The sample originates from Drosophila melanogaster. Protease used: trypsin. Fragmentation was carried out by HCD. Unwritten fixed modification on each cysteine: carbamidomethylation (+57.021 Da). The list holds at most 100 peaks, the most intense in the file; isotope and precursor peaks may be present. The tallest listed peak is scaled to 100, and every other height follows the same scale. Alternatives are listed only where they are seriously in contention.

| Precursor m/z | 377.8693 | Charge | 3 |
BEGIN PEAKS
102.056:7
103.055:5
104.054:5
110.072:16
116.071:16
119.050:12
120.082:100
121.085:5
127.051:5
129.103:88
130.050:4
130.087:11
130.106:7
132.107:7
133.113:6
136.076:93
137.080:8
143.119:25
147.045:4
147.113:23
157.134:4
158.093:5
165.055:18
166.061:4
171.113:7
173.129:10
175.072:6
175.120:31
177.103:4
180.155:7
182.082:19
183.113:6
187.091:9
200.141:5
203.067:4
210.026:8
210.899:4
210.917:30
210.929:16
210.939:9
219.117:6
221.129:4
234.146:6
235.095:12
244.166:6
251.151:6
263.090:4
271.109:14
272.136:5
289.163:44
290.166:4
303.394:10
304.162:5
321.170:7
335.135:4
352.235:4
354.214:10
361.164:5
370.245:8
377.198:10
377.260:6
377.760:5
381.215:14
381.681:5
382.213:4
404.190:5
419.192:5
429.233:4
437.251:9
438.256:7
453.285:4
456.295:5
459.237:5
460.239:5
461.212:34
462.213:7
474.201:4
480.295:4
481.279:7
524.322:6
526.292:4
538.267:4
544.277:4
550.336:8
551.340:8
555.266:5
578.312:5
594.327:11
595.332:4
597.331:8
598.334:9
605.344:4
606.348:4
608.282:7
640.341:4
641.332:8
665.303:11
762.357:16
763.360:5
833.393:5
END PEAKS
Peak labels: 175.120 = y1 | 289.163 = y2 | 404.190 = y3 | 461.212 = y4 | 608.282 = y5 | 665.303 = y6 | 762.357 = y7 | 381.681 = y7++ | 833.393 = y8 | 321.170 = y9+++ | 171.113 = b2 | 370.245 = b4 | 524.322 = b6 | 158.093 = y1-NH3 | 272.136 = y2-NH3 | 352.235 = b4-H2O | 143.119 = a2 | 354.214 = internal-KAPG | 474.201 = internal-PGFGD | 120.082 = immonium F | 121.085 = immonium F isotope | 290.166 = y2 isotope | 462.213 = y4 isotope | 763.360 = y7 isotope
Hits:
1) AVKAPGFGDNR, near certain, 99%
Calculated mass: 1130.5833 Da; Precursor error: +2.5 ppm; Bond coverage: 9 of 10; Observed mass: 1130.586 Da; Cleavage: one end was not made by the enzyme